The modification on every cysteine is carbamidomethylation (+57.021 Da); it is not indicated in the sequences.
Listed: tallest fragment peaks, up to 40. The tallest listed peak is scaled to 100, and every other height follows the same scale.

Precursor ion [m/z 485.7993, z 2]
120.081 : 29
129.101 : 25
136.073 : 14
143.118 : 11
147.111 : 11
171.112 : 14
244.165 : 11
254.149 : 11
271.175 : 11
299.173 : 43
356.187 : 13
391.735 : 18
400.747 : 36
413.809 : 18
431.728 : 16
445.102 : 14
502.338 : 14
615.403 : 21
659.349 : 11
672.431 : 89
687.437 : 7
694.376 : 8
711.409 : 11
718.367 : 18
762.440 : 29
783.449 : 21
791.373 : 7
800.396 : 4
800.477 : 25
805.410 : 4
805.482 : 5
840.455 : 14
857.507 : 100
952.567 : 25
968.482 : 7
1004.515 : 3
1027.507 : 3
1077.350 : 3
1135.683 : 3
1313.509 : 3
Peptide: LGQGIEILK
Confidence: confident, 99%
Not ruled out: n/a
PTMs: none | Monoisotopic mass: 969.5859 Da | Error: -1.9 ppm | Share of listed intensity explained: 63% | Bond coverage: 6 of 8 | From protein: YTH domain-containing family protein (CEY00_Acc00862, A0A2R6S260) | Residues: 519-527 | Species: Actinidia chinensis | Neutral mass: 969.584 Da
Explained peaks: 857.507 -> y8; 672.431 -> y6; 299.173 -> b3; 400.747 -> y7^2; 800.477 -> y7; 129.101 -> y1-H2O; 615.403 -> y5; 783.449 -> y7-NH3; 391.735 -> y7-H2O^2; 171.112 -> b2; 356.187 -> b4; 711.409 -> b7; 143.118 -> a2; 147.111 -> y1; 271.175 -> a3; 694.376 -> b7-NH3

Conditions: Organism of origin: Actinidia chinensis. Conditions of this sample: material: extracellular vesicles from pollen; treatment: germinated pollen; medium: germination medium (10% sucrose, boric acid, calcium nitrate). Proteolytic enzyme: trypsin. For these measurements the instrument was TripleTOF 6600.